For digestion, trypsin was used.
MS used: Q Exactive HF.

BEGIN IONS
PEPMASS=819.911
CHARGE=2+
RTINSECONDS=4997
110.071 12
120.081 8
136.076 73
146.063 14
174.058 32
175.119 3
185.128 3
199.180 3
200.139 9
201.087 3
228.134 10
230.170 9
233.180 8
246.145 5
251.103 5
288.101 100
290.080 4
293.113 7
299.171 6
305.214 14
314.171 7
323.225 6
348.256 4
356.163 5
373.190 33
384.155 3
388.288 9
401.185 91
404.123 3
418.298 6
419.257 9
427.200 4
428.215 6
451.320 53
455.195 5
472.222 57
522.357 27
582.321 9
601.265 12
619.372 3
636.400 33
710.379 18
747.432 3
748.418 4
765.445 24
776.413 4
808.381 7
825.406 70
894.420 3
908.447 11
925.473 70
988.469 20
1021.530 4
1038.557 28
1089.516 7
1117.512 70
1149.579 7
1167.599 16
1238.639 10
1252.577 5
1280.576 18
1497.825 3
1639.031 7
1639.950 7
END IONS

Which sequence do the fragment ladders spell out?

For precursor m/z 819.911 and charge 2+: neutral mass 1637.807 Da.

Stepping through the y ions from the C-terminus, beginning from water plus a proton (19.018):
y1 451.320: +432.302 = K(+304.21)
y2 522.357: +71.037 = A
y3 636.400: +114.043 = N
y4 765.445: +129.045 = E
y5 925.473: +160.028 = C(+57.02)
y6 1038.557: +113.084 = L/I
y7 1167.599: +129.042 = E
y8 1238.639: +71.040 = A
Going from the last y ion to the whole peptide (MH+): 400.18 = a stretch of undetermined residues

b series, N-terminal end first, starting from the mass of a proton (1.007):
b1 174.058: +173.051 = M with the terminal +42.01
b2 288.101: +114.043 = N
b3 401.185: +113.084 = L/I
b4 472.222: +71.037 = A
b5 601.265: +129.043 = E

Record: peptide (+42.01)-MNLAEIC(+57.02)ENAK(+304.21), matched; mass 1637.808 Da, calculated. The ladders do not distinguish L from I.

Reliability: very high
Assignments: {"a1": 146.06, "b1": 174.06, "internal LA": 185.13, "internal NL-28": 200.14, "internal AE": 201.09, "internal NL": 228.13, "b2": 288.10, "internal C(+57.02)E": 290.08, "internal NLA": 299.17, "whole tag": 305.21, "internal LAE": 314.17, "a3": 373.19, "b3-17": 384.16, "b3": 401.19, "internal C(+57.02)EN": 404.12, "internal NLAE": 428.22, "y1": 451.32, "b4-17": 455.20, "b4": 472.22, "y2": 522.36, "b5": 601.27, "y3-17": 619.37, "y3": 636.40, "y4-18": 747.43, "y4-17": 748.42, "y4": 765.45, "y5-17": 908.45, "y5": 925.47, "y6-17": 1021.53, "y6": 1038.56, "y7-18": 1149.58, "y7": 1167.60, "y8": 1238.64}